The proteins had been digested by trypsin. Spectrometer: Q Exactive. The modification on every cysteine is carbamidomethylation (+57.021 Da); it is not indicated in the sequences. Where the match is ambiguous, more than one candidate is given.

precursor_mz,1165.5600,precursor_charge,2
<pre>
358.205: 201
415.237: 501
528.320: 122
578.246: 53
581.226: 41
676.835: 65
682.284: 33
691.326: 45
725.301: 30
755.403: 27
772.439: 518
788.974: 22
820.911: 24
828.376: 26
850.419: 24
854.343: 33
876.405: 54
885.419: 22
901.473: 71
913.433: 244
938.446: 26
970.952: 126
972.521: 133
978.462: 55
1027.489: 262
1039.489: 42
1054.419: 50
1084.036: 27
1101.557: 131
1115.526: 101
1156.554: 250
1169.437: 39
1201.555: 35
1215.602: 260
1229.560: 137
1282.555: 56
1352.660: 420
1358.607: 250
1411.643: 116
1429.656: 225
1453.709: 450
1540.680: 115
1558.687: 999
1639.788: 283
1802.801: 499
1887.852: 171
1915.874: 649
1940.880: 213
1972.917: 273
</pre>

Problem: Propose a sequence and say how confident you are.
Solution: YIIDGEWTHNEAEPFIGPNK, 99%

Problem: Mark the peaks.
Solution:
* 358.205 = y3
* 415.237 = y4
* 528.320 = y5
* 676.835 = y12^2
* 691.326 = b6
* 755.403 = y7-NH3
* 772.439 = y7
* 828.376 = b14^2
* 876.405 = y15-NH3^2
* 901.473 = y8
* 913.433 = y16^2
* 970.952 = y17^2
* 972.521 = y9
* 978.462 = b8
* 1027.489 = y18^2
* 1084.036 = y19^2
* 1101.557 = y10
* 1115.526 = b9
* 1156.554 = prec-H2O^2
* 1215.602 = y11
* 1229.560 = b10
* 1352.660 = y12
* 1358.607 = b11
* 1411.643 = b12-H2O
* 1429.656 = b12
* 1453.709 = y13
* 1540.680 = b13-H2O
* 1558.687 = b13
* 1639.788 = y14
* 1802.801 = b15
* 1915.874 = b16
* 1940.880 = y17
* 1972.917 = b17

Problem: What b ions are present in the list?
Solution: b6, b8, b9, b10, b11, b12, b13, b14, b15, b16 and b17.

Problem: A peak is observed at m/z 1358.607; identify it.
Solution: At m/z 1358.607: b11, corresponding to the first 11 residues (YIIDGEWTHNE), charge 1+.

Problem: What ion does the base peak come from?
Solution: m/z 1558.687 represents b13, namely the first 13 residues (YIIDGEWTHNEAE), charge 1+.